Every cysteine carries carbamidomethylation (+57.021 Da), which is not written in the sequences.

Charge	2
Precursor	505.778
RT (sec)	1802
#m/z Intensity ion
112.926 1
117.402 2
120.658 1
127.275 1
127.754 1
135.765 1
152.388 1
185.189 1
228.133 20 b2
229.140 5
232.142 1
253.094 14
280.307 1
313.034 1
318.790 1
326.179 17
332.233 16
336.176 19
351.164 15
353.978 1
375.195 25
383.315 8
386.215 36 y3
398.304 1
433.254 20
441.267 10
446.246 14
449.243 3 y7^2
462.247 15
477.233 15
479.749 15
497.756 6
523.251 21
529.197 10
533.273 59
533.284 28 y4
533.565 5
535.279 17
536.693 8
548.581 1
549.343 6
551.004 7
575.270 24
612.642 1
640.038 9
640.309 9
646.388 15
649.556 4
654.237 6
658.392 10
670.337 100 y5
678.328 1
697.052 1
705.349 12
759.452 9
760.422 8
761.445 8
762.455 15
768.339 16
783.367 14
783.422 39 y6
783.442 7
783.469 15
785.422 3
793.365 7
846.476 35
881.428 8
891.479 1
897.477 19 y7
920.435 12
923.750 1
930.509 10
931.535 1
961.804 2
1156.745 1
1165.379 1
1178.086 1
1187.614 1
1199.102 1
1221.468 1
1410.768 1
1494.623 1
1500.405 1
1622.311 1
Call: LNLHFNPR
Chance of being right: 0.95
Molecular formula: C46H71N15O11 | Cleavages seen: 5 of 7 | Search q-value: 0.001 | Species: Homo sapiens | Order taken from the database: N6-R8

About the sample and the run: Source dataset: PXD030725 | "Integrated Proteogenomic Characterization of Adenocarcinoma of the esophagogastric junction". Source organism: Homo sapiens. The proteins had been digested by trypsin. Measured on autoflex.